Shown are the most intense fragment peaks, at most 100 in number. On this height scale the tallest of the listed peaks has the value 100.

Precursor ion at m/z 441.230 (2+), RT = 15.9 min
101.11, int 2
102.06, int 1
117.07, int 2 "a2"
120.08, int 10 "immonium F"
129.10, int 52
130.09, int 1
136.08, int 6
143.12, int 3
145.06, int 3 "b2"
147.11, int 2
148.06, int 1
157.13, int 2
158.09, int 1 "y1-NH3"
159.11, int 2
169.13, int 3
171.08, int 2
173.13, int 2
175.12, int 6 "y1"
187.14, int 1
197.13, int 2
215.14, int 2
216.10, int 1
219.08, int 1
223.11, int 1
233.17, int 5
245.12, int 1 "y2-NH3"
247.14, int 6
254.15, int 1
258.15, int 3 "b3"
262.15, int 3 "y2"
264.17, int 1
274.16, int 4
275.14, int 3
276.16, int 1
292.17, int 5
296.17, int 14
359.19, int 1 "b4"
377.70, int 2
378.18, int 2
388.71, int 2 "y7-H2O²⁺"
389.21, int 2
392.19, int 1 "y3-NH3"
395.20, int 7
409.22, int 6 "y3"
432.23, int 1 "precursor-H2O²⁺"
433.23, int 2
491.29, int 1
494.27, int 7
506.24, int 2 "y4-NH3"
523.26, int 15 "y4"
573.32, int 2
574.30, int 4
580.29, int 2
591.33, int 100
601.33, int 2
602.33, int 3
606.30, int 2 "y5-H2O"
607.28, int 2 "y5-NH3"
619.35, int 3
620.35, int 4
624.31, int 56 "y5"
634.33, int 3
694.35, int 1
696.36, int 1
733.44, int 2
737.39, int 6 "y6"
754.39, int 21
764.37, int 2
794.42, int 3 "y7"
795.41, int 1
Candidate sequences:
#1 SGITNFSR (99%)
Modifications: none
Share of listed intensity explained: 29%
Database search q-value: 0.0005
Source protein: 5,10-methenyltetrahydromethanopterin hydrogenase (hmd, Q6M0Z1)
Protein's organism: Methanococcus maripaludis
Observed mass: 880.445 Da
Specificity: one end was not made by the enzyme

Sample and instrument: Species in the dataset: Nitratidesulfovibrio vulgaris str. Hildenborough and Methanococcus maripaludis S2. Sample details: treatment: monoculture; material: whole cells; medium: CCMA medium, anaerobic, 37 °C; time: stationary phase. Enzyme used for proteolysis: trypsin. Spectra from Orbitrap Exploris 480, fragmentation method HCD.